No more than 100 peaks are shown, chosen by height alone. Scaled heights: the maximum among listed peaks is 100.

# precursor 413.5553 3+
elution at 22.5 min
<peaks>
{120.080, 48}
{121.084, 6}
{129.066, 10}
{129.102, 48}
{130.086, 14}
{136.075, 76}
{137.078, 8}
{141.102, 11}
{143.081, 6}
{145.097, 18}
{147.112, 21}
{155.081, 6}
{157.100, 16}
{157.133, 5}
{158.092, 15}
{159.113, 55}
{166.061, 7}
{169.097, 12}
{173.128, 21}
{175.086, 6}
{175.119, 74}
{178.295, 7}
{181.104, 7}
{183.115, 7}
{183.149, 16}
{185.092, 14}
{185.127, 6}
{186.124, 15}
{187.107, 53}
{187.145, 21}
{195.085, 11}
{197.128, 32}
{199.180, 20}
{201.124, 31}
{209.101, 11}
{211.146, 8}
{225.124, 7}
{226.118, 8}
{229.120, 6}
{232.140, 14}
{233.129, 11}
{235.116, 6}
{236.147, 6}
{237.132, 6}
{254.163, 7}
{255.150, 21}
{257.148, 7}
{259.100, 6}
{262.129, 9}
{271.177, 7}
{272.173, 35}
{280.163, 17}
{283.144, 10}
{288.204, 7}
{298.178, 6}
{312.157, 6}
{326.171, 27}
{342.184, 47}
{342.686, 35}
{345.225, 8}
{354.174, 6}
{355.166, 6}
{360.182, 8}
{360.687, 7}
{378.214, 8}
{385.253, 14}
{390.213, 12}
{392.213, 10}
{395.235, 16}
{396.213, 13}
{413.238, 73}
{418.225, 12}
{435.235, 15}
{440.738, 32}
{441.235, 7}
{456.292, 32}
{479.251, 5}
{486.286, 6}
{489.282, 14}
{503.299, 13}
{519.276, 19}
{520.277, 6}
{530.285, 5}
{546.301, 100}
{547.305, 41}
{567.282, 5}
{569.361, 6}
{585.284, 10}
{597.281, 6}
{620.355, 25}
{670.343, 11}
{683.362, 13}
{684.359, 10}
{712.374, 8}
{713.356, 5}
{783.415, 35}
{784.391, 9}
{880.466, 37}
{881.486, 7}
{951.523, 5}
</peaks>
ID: SVTAPYK(cam)YPR
ID confidence: 90%
Mods: carbamidomethylation on K7
Calculated monoisotopic mass: 1237.6455 Da
Share of listed intensity explained: 29%
Cleavages seen: 7 of 9
Neutral mass: 1237.644 Da
Residues the ladder does not order: S1-V2, T3-A4
Interpreted peaks: 136.075 (imm Y), 175.119 (y1), 159.113 (a2), 187.107 (b2), 880.466 (y6), 783.415 (y5), 272.173 (y2), 440.738 (y6 2+), 620.355 (y4), 255.150 (y2-NH3), 435.235 (y3), 158.092 (y1-NH3), 169.097 (b2-H2O), 392.213 (y5 2+), 137.078 (imm Y iso1), 254.163 (y2-H2O)

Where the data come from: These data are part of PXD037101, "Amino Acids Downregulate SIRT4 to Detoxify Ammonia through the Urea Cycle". Sampled organism(s): Mus musculus. Recorded for this sample: material: liver; extract: carbamyl-lysine peptide immunoenrichment. Proteins were subjected to digestion with trypsin. Fragmentation: HCD; instrument: Orbitrap Fusion Lumos.